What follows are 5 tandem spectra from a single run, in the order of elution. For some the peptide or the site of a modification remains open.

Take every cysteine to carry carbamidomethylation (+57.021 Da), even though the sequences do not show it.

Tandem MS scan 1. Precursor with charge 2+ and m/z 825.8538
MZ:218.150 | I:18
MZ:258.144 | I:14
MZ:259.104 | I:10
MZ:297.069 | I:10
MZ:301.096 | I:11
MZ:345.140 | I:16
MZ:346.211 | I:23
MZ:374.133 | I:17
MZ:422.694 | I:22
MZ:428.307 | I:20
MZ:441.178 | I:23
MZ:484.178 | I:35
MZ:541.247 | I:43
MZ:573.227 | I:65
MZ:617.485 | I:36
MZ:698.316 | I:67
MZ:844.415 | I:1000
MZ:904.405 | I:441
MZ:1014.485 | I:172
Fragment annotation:
y3: 346.211
y8: 844.415
b2: 259.104
b3: 374.133
b5: 573.227
y2-NH3: 258.144
y10-CH4SO: 1014.485
b4-H2O: 484.178
int(TDQ): 345.140
Best candidate: [Carbamyl]-NTDQASM[Oxidation]PDNTAAQK [40%]

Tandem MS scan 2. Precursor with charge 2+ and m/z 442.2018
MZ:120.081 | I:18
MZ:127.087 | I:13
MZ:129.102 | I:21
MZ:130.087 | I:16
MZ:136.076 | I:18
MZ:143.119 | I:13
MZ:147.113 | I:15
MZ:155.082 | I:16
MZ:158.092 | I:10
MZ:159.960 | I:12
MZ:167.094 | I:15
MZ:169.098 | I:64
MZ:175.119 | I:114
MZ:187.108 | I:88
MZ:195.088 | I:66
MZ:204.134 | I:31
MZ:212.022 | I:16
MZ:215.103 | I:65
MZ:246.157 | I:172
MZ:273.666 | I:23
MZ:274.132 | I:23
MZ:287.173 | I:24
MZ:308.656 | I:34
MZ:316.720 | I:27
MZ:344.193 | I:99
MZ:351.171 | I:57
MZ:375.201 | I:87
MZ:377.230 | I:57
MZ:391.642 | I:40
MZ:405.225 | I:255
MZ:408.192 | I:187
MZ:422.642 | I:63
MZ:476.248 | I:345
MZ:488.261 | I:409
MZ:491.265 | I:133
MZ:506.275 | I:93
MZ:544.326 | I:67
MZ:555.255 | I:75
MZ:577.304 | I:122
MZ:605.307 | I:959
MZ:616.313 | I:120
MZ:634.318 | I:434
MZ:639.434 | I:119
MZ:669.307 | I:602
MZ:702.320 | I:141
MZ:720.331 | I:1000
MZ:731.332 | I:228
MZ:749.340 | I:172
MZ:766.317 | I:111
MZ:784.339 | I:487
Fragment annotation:
y1: 147.113
y2: 204.134
y3: 351.171
y4: 408.192
y5: 555.255
y7: 669.307
y8: 784.339
b2: 215.103
y1-H2O: 129.102
y1-NH3: 130.087
y3-CH4SO: 287.173
y4-CH4SO: 344.193
y5-CH4SO: 491.265
y7-CH4SO: 605.307
y8-CH4SO: 720.331
y8-H2O: 766.317
a2: 187.108
immonium F: 120.081
Best candidate: VDGGFGM[Oxidation]GK [99%]
Molecular formula: C37H58N10O13S; Mass error: -1.7 ppm; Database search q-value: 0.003; Protein's organism: Homo sapiens

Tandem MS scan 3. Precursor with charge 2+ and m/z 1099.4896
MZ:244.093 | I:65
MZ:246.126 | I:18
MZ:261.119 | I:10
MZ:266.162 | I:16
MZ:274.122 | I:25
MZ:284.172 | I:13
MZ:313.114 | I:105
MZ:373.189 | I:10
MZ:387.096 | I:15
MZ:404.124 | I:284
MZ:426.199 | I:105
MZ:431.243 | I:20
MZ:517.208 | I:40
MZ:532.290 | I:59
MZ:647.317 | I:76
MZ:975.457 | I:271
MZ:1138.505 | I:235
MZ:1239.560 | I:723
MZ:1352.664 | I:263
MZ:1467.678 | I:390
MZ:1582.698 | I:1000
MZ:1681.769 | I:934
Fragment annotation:
y2: 284.172
y3: 431.243
y4: 532.290
y5: 647.317
y8: 975.457
y9: 1138.505
y10: 1239.560
y11: 1352.664
y12: 1467.678
y13: 1582.698
y14: 1681.769
b2: 244.093
b3: 404.124
b4: 517.208
y2-H2O: 266.162
b3-NH3: 387.096
int(CI-CO): 246.126
int(CI): 274.122
int(CIV): 373.189
Best candidate: DQCIVDDITYNVN[Deamidated]DTFHK [75%]; DQCIVDDITYN[Deamidated]VNDTFHK [20%]
Same sequence; the site is what is uncertain.
Protein's organism: Homo sapiens

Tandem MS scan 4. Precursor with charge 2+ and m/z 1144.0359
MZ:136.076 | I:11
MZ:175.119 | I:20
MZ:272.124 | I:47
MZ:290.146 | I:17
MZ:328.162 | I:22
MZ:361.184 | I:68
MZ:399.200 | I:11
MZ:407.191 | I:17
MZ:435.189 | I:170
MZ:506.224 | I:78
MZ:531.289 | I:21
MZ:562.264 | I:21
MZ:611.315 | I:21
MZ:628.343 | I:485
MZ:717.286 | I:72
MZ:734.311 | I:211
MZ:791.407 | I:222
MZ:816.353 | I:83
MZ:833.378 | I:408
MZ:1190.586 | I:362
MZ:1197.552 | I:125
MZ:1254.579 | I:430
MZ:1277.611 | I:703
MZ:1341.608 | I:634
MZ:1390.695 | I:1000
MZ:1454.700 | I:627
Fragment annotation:
y1: 175.119
y2: 290.146
y3: 361.184
y5: 531.289
y6: 628.343
y7: 791.407
y11: 1197.552
y12: 1254.579
y13: 1341.608
y14: 1454.700
b2: 272.124
b3: 435.189
b4: 506.224
b6: 734.311
b7: 833.378
y6-NH3: 611.315
y10-NH3²⁺: 562.264
y12-CH4SO: 1190.586
y13-CH4SO: 1277.611
y14-CH4SO: 1390.695
b6-NH3: 717.286
b7-NH3: 816.353
a3: 407.191
int(NNV): 328.162
int(ANNV): 399.200
immonium Y: 136.076
Best candidate: [Carbamyl]-DLYANNVLSGGTTM[Oxidation]YPGIADR [55%]

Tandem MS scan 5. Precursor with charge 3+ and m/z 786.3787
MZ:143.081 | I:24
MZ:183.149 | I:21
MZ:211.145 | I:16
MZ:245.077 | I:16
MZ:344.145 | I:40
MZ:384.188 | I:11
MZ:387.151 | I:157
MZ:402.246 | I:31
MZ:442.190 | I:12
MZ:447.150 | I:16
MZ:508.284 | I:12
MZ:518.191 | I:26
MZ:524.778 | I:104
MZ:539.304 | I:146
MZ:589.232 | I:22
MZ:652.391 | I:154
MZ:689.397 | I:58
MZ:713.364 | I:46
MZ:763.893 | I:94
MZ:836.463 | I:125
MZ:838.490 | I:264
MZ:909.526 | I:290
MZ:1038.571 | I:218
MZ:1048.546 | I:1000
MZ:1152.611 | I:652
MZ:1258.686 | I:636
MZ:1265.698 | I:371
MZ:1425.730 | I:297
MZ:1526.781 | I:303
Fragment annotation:
y3: 402.246
y4: 539.304
y5: 652.391
y7: 838.490
y8: 909.526
y9: 1038.571
y10: 1152.611
y11: 1265.698
y12: 1425.730
y12²⁺: 713.364
y13: 1526.781
y13²⁺: 763.893
b1: 143.081
b3: 387.151
b4: 518.191
b5: 589.232
int(ED): 245.077
Best candidate: [Carbamyl]-VEDMAELTCLNEASVLHNLR [85%]
Molecular formula: C97H161N29O35S2; Mass error: -0.4 ppm; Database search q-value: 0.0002; Protein's organism: Homo sapiens

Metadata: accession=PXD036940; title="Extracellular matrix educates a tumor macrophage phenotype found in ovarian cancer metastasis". The sample originates from Homo sapiens. Conditions of this sample: clinical group: ovarian cancer metastasis; extract: ECM enrichment, urea solubilization, trypsin digest. Cleaved with trypsin. The spectra were recorded on Q Exactive.